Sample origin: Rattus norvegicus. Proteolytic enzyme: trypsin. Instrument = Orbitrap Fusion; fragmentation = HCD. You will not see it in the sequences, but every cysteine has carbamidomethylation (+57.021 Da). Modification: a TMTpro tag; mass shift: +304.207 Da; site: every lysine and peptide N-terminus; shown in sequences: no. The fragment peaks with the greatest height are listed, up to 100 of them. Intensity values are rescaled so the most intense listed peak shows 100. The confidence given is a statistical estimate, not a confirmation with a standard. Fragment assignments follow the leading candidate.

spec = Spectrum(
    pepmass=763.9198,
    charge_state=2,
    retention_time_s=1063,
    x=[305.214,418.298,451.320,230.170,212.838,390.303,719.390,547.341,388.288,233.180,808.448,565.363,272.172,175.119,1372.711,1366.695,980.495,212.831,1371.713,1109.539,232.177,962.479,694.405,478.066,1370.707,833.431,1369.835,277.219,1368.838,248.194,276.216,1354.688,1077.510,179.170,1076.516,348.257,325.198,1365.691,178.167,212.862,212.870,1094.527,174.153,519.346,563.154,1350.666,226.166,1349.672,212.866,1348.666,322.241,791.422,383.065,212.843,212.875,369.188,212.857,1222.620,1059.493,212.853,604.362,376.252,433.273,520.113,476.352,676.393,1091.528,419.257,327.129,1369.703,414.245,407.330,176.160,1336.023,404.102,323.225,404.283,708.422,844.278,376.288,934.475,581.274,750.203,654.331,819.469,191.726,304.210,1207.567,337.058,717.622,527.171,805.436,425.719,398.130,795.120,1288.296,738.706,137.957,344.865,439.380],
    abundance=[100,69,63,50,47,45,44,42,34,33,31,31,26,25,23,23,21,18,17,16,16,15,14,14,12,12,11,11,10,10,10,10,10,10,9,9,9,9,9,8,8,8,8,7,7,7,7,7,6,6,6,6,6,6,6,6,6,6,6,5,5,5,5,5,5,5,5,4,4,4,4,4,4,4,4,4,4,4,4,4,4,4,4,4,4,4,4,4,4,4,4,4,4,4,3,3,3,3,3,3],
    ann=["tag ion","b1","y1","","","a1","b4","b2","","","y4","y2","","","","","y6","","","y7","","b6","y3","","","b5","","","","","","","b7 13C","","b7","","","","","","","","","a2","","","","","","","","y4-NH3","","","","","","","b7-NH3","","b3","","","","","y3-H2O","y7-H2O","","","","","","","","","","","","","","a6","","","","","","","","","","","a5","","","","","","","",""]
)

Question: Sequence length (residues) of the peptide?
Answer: The peptide is 8 residues long.

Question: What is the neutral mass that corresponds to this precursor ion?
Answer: Result 1525.825 Da; calc: (m/z − 1.00728) × 2.

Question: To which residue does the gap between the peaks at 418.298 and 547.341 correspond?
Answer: A residue mass of 129.043, that of glutamate (E), matches the observed gap of 129.043.

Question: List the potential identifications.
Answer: {"IEGDNENK": "99%"}

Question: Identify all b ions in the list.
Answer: b1, b2, b3, b4, b5, b6 and b7.

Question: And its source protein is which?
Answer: RNA-binding protein FXR1 (Fxr1, Q5XI81), residues 318 to 325 (not unique: other genes encoding it, 1).